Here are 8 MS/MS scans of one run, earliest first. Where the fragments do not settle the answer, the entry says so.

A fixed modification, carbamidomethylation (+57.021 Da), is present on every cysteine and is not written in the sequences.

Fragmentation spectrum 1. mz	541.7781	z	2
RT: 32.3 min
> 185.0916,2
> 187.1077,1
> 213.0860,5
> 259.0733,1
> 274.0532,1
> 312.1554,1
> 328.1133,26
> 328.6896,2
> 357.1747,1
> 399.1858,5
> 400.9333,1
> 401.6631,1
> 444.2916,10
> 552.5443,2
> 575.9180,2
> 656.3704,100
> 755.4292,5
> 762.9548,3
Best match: DPDVPDVAVR - good, 90%
Peaks accounted for: a2 = 185.0916, b2 = 213.0860, internal PDV = 312.1554, b3 = 328.1133, y6++ = 328.6896, y4 = 444.2916, y6 = 656.3704

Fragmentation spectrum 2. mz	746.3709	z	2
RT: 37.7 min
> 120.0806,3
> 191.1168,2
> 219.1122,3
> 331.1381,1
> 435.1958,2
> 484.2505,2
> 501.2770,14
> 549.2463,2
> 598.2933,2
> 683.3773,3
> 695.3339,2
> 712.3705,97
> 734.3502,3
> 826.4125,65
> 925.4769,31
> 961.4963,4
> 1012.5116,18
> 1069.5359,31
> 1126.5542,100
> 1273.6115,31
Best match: AFFGGSVNPNPGATR - firm, 99%
Peaks accounted for: immonium F = 120.0806, a2 = 191.1168, b2 = 219.1122, y5-NH3 = 484.2505, y5 = 501.2770, b6-H2O = 549.2463, y6-NH3 = 598.2933, y7-NH3 = 695.3339, y7 = 712.3705, y8 = 826.4125, y9 = 925.4769, y10 = 1012.5116, y11 = 1069.5359, y12 = 1126.5542, y13 = 1273.6115

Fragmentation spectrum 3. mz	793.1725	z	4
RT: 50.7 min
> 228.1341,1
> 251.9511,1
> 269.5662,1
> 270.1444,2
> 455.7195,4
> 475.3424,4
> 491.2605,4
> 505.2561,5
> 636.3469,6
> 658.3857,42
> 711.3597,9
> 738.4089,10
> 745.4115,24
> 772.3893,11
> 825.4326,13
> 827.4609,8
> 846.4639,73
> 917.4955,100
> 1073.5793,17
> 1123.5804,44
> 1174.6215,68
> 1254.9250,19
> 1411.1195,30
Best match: VTPAVAGSALAVQVTATASDGQTGVATSPTITAR - tentative, 60%
Peaks accounted for: internal VQ = 228.1341, internal TPA = 270.1444, y6 = 658.3857, y7 = 745.4115, y16-H2O++ = 772.3893, y8 = 846.4639, y9 = 917.4955, y11 = 1073.5793, y12 = 1174.6215

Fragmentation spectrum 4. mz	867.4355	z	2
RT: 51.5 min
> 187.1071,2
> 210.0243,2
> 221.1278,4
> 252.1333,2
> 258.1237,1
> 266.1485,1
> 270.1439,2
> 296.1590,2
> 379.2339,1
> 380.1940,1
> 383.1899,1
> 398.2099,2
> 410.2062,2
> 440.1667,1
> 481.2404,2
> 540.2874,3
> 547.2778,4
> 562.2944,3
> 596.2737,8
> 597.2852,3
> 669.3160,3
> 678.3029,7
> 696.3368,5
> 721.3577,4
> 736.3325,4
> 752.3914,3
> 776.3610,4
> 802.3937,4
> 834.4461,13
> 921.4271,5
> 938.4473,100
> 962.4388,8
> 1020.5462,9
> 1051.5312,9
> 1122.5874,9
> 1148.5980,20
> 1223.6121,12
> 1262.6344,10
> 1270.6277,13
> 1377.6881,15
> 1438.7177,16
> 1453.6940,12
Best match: WAVDNGASVINMSLTR - good, 90%
Peaks accounted for: b2 = 258.1237, y6 = 721.3577, y7 = 834.4461, y9 = 1020.5462, y11 = 1148.5980, y12 = 1262.6344, y13 = 1377.6881

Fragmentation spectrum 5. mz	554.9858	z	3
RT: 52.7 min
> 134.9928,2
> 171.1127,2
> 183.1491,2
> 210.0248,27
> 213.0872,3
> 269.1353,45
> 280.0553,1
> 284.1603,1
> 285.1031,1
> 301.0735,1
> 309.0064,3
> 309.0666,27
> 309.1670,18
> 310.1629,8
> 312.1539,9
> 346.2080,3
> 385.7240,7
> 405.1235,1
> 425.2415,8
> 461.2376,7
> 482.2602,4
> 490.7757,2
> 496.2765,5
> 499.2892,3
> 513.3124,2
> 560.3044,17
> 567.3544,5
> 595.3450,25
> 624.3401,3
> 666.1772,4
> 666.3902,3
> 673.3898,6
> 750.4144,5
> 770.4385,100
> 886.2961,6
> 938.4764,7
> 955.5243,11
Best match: VALPDVLGQPLVDAQK - firm, 99%
Peaks accounted for: b2 = 171.1127, internal PD = 213.0872, internal PDV = 312.1539, y3 = 346.2080, y7++ = 385.7240, internal LPDV = 425.2415, y4 = 461.2376, internal PDVLG = 482.2602, b5 = 496.2765, y5 = 560.3044, a6 = 567.3544, b6 = 595.3450, y6 = 673.3898, y7 = 770.4385, y9 = 955.5243

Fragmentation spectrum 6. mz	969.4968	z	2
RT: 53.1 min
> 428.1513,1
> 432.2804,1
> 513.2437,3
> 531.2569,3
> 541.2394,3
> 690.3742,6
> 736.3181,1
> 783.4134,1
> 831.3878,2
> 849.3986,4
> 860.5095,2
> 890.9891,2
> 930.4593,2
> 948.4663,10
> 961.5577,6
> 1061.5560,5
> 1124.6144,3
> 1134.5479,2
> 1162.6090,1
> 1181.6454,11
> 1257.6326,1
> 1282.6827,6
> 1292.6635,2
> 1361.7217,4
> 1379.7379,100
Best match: LDGSWPTGYTSELVITAK - good, 90%
Peaks accounted for: y4 = 432.2804, b5-H2O = 541.2394, y13++ = 690.3742, y14++ = 783.4134, y8 = 860.5095, y9 = 961.5577, y10 = 1124.6144, y11 = 1181.6454, y12 = 1282.6827, y13-H2O = 1361.7217, y13 = 1379.7379

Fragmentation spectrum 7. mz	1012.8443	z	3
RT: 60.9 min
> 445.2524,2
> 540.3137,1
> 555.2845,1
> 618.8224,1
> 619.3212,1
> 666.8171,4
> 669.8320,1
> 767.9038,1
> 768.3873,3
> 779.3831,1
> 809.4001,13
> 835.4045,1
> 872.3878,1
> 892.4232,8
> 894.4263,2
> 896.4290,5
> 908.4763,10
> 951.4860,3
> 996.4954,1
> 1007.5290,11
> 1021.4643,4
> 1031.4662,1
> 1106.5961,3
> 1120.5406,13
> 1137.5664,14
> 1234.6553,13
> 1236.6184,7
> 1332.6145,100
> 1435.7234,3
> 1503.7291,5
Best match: LLGGGAAPEGAGWVAQVAVPDVEGGFADAQAR - good, 90%
Peaks accounted for: y4 = 445.2524, b7 = 540.3137, y13++ = 666.8171, y8 = 835.4045, y9 = 892.4232, b12 = 951.4860, y10 = 1021.4643, y11 = 1120.5406, b13 = 1137.5664, b14 = 1236.6184, y13 = 1332.6145, b16 = 1435.7234

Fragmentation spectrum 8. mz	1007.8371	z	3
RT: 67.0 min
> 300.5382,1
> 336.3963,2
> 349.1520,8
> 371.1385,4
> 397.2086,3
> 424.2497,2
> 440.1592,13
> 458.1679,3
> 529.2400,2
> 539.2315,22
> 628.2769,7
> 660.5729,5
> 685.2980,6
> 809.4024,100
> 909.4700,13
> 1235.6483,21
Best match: [-17.0265]-QVCSVAGSTPAANIEATFGAVVVPTDVYSK - tentative, 60%
Peaks accounted for: b3 = 371.1385, y3 = 397.2086, b4-H2O = 440.1592, b4 = 458.1679, b5-H2O = 539.2315, b6 = 628.2769, b7 = 685.2980, y7 = 809.4024

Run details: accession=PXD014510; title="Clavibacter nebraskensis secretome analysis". The origin of the sample is Clavibacter nebraskensis NCPPB 2581. Secretomes of a highly aggressive and a weakly aggressive Clavibacter nebraskensis strain were compared after growth in host (corn) and non-host (tomato) xylem sap. The design crosses two strains with two xylem sap media, with biological replicates, analysed by bottom-up proteomics. Cells removed by centrifugation and filtration; filtrate concentrated (10 kDa), TCA-acetone precipitation, reduction, alkylation, dialysis, trypsin digestion, C18 desalting; nanoLC (C18, 120 min gradient) Q Exactive. Experimental condition: material: bacterial secretome; strain: DOAB232 (weakly aggressive); medium: tomato xylem sap (non-host). Proteins were subjected to digestion with trypsin. Source instrument: Q Exactive.